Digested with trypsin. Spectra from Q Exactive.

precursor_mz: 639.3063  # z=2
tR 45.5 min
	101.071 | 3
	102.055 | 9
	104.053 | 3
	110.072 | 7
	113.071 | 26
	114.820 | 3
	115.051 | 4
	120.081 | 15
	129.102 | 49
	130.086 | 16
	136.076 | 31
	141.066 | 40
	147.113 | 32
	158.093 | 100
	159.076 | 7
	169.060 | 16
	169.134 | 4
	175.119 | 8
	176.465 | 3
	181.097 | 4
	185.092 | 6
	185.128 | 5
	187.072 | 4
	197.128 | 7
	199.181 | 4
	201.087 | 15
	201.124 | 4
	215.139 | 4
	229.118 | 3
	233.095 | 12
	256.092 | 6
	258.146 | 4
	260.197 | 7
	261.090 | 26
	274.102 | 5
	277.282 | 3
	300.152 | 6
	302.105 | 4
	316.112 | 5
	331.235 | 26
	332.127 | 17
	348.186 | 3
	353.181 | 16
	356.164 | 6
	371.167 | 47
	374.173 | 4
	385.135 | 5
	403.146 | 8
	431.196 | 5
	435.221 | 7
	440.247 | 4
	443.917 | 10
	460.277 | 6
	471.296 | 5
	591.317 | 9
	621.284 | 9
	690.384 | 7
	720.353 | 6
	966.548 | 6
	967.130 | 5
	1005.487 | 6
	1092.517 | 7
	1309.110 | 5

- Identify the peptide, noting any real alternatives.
  NASDAEVMEALK [0.99]

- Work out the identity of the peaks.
  imm. E (102.055) | imm. M (104.053) | y(1)-H2O (129.102) | y(1)-NH3 (130.086) | y(1) (147.113) | a(2) (158.093) | b(2)-NH3 (169.060) | b(3)-NH3 (256.092) | y(2) (260.197) | int. ASD (274.102) | int. DAE (316.112) | y(3) (331.235) | int. MEA (332.127) | int. SDAE (403.146) | int. AEVM (431.196) | y(4) (460.277) | y(5) (591.317) | y(6) (690.384) | y(9) (1005.487) | y(10) (1092.517)
Apparently also in the isolation window: EMLAIVGESGSGK [z=2] - b(2) (261.090) | y(4) (348.186) | b(3) (374.173) | y(5) (435.221) | y(7) (621.284) | y(8) (720.353)